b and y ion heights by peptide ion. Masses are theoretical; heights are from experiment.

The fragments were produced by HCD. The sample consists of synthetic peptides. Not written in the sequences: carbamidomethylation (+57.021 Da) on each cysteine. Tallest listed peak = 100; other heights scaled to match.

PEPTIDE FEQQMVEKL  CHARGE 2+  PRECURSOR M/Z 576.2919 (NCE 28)
132.102, int 9 "y1"
260.197, int 55 "y2"
277.118, int 74 "b2"
389.239, int 37 "y3"
405.177, int 27 "b3"
438.236, int 15 "y7++"
488.308, int 31 "y4"
510.745, int 3 "b8++"
533.235, int 19 "b4"
619.348, int 41 "y5"
664.276, int 20 "b5"
747.407, int 43 "y6"
763.344, int 15 "b6"
875.466, int 100 "y7"
892.387, int 14 "b7"
1004.508, int 38 "y8"

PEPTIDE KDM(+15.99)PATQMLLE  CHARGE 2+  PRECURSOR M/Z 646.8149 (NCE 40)
148.060, int 90 "y1"
244.129, int 17 "b2"
261.145, int 100 "y2"
280.131, int 10 "b5++"
330.655, int 11 "b6++"
391.165, int 32 "b3"
394.684, int 3 "b7++"
460.204, int 7 "b8++"
488.217, int 3 "b4"
505.269, int 2 "y4"
559.254, int 24 "b5"
660.302, int 20 "b6"
788.361, int 99 "b7"
919.401, int 59 "b8"
1032.485, int 13 "b9"

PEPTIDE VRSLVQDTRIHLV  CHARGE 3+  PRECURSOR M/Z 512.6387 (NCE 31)
118.086, int 2 "y1"
231.170, int 10 "y2"
256.177, int 1 "b2"
368.229, int 1 "y3"
369.735, int 20 "y6++"
427.248, int 3 "y7++"
456.293, int 5 "b4"
491.277, int 1 "y8++"
528.301, int 13 "b9++"
555.361, int 7 "b5"
584.844, int 19 "b10++"
640.870, int 1 "y11++"
653.373, int 100 "b11++"
709.915, int 7 "b12++"
718.920, int 7 "y12++"
738.462, int 1 "y6"
798.447, int 25 "b7"
853.489, int 2 "y7"
981.548, int 1 "y8"

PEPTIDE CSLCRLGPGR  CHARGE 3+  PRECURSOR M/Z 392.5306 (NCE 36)
165.100, int 7 "y3++"
175.119, int 79 "y1"
232.140, int 16 "y2"
328.204, int 27 "y6++"
329.193, int 45 "y3"
386.215, int 74 "y4"
408.219, int 100 "y7++"
464.761, int 88 "y8++"
499.299, int 59 "y5"
501.236, int 17 "b9++"
508.277, int 86 "y9++"

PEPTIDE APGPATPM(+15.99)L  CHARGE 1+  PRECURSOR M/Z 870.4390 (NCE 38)
169.097, int 26 "b2"
226.119, int 27 "b3"
279.137, int 35 "y2"
323.171, int 68 "b4"
376.190, int 100 "y3"
394.208, int 11 "b5"
477.238, int 38 "y4"
495.256, int 11 "b6"
645.328, int 2 "y6"
799.402, int 2 "y8"

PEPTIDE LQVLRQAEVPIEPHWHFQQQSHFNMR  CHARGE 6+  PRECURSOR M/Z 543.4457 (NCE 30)
175.119, int 15 "y1"
242.150, int 63 "b2"
306.159, int 2 "y2"
341.218, int 3 "b3"
352.668, int 11 "y5++"
369.735, int 2 "b6++"
396.185, int 6 "y6++"
420.202, int 18 "y3"
469.775, int 23 "b8++"
487.226, int 3 "y11+++"
519.309, int 10 "b9++"
549.253, int 8 "y12+++"
567.271, int 41 "y4"
594.939, int 45 "y13+++"
627.290, int 100 "y14+++"
661.807, int 26 "y10++"
670.304, int 15 "y15+++"
704.330, int 19 "y5"
707.999, int 23 "y16+++"
730.336, int 53 "y11++"
740.350, int 96 "y17+++"
773.373, int 4 "y18+++"
791.362, int 32 "y6"
823.376, int 41 "y12++"
891.905, int 19 "y13++"
919.420, int 16 "y7"
938.542, int 27 "b8"
940.432, int 57 "y14++"
1004.953, int 12 "y15++"
1037.610, int 16 "b9"
1047.479, int 15 "y8"
1061.495, int 4 "y16++"
1175.537, int 4 "y9"
1322.606, int 8 "y10"
1323.625, int 8 "y21++"

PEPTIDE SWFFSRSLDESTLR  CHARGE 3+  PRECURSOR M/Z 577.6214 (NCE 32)
175.119, int 4 "y1"
274.119, int 21 "b2"
421.187, int 1 "b3"
476.283, int 4 "y4"
538.788, int 1 "y9++"
582.304, int 8 "y10++"
605.325, int 9 "y5"
655.839, int 31 "y11++"
720.352, int 8 "y6"
729.373, int 100 "y12++"
822.412, int 1 "y13++"
920.468, int 3 "y8"

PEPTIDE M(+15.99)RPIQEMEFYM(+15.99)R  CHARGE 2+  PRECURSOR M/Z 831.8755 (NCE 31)
175.119, int 100 "y1"
304.144, int 50 "b2"
632.286, int 50 "y4"
771.382, int 25 "b6"
1031.465, int 50 "b8"
1359.607, int 50 "y10"

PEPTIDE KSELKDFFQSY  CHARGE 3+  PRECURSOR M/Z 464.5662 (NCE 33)
182.081, int 100 "y1"
216.134, int 5 "b2"
269.113, int 41 "y2"
345.177, int 6 "b3"
351.195, int 3 "b6++"
424.729, int 18 "b7++"
458.261, int 18 "b4"
498.263, int 8 "b8++"
562.293, int 2 "b9++"
586.356, int 6 "b5"
588.782, int 2 "y9++"
605.809, int 2 "b10++"
701.383, int 6 "b6"
848.451, int 7 "b7"
995.520, int 3 "b8"
1047.515, int 2 "y8"

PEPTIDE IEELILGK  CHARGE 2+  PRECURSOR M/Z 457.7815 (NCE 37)
147.113, int 19 "y1"
204.134, int 71 "y2"
243.134, int 92 "b2"
317.218, int 100 "y3"
372.177, int 73 "b3"
430.302, int 27 "y4"
485.261, int 20 "b4"
543.386, int 13 "y5"
598.345, int 2 "b5"
672.429, int 20 "y6"
801.472, int 15 "y7"

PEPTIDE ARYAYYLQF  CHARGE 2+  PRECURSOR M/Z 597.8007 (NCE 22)
166.086, int 31 "y1"
228.146, int 2 "b2"
294.145, int 35 "y2"
391.209, int 1 "b3"
394.690, int 16 "b6++"
407.229, int 7 "y3"
451.232, int 48 "b7++"
462.246, int 6 "b4"
515.261, int 23 "b8++"
570.292, int 4 "y4"
625.309, int 27 "b5"
733.356, int 1 "y5"
788.373, int 100 "b6"
901.457, int 100 "b7"
1029.515, int 44 "b8"

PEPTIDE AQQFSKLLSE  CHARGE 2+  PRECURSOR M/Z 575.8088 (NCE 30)
148.060, int 32 "y1"
200.103, int 100 "b2"
235.092, int 98 "y2"
328.162, int 35 "b3"
345.682, int 4 "b6++"
348.177, int 6 "y3"
402.224, int 4 "b7++"
461.261, int 4 "y4"
475.230, int 11 "b4"
502.282, int 2 "b9++"
540.290, int 3 "y9++"
562.262, int 6 "b5"
589.356, int 25 "y5"
676.388, int 41 "y6"
690.357, int 4 "b6"
803.441, int 22 "b7"
823.456, int 42 "y7"
916.525, int 26 "b8"
951.515, int 42 "y8"
1003.557, int 4 "b9"

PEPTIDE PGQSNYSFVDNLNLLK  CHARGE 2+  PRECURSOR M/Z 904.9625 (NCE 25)
147.113, int 24 "y1"
155.081, int 2 "b2"
260.197, int 30 "y2"
283.140, int 45 "b3"
370.172, int 22 "b4"
373.281, int 13 "y3"
484.215, int 27 "b5"
487.324, int 24 "y4"
600.408, int 11 "y5"
647.278, int 52 "b6"
714.451, int 52 "y6"
734.310, int 18 "b7"
827.925, int 17 "y14++"
829.478, int 59 "y7"
856.436, int 10 "y15++"
881.379, int 17 "b8"
928.546, int 49 "y8"
980.447, int 29 "b9"
1075.615, int 43 "y9"
1095.474, int 35 "b10"
1162.647, int 100 "y10"
1209.517, int 9 "b11"
1322.601, int 9 "b12"
1325.710, int 38 "y11"
1436.644, int 9 "b13"
1439.753, int 18 "y12"
1526.785, int 20 "y13"
1549.728, int 7 "b14"
1662.812, int 5 "b15"

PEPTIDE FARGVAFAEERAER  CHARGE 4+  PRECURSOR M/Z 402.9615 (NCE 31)
175.119, int 15 "y1"
219.113, int 8 "b2"
266.154, int 10 "y4++"
304.162, int 2 "y2"
330.675, int 36 "y5++"
336.502, int 2 "y8+++"
375.199, int 6 "y3"
395.196, int 22 "y6++"
430.715, int 100 "y7++"
432.235, int 6 "b4"
464.244, int 8 "y12+++"
487.923, int 78 "y13+++"
504.249, int 75 "y8++"
531.300, int 26 "y4"
539.767, int 39 "y9++"
602.341, int 26 "b6"
617.812, int 4 "y11++"
749.409, int 2 "b7"